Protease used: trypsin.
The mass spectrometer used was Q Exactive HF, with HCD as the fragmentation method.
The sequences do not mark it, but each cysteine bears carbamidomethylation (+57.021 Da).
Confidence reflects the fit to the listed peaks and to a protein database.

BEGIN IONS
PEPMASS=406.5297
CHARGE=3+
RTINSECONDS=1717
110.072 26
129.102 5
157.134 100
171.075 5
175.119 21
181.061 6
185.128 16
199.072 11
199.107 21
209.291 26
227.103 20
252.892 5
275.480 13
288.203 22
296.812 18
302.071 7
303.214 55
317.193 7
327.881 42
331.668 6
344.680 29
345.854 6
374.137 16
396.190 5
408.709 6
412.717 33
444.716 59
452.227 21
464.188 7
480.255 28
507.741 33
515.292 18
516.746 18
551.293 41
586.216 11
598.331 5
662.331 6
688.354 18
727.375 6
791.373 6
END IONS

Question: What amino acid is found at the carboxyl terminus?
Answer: Arginine, written R.

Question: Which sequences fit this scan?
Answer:
* ESIPEM(+15.99)PDKR [0.90]

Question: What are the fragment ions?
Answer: 175.119 -> y1+ | 199.072 -> b2-H2O+ | 296.812 -> y7+++ | 303.214 -> y2+ | 331.668 -> y5++ | 374.137 -> internal-PEM(+15.99) | 396.190 -> y6++ | 412.717 -> y7-CH4SO++ | 444.716 -> y7++ | 515.292 -> y4+ | 586.216 -> internal-PEM(+15.99)PD | 598.331 -> y5-CH4SO+ | 662.331 -> y5+ | 727.375 -> y6-CH4SO+ | 791.373 -> y6+
Probably co-isolated: AIESGAHAYAAR (3+, m/z 406.21): 185.128 -> b2+ | 317.193 -> y3+ | 480.255 -> y4+ | 551.293 -> y5+ | 688.354 -> y6+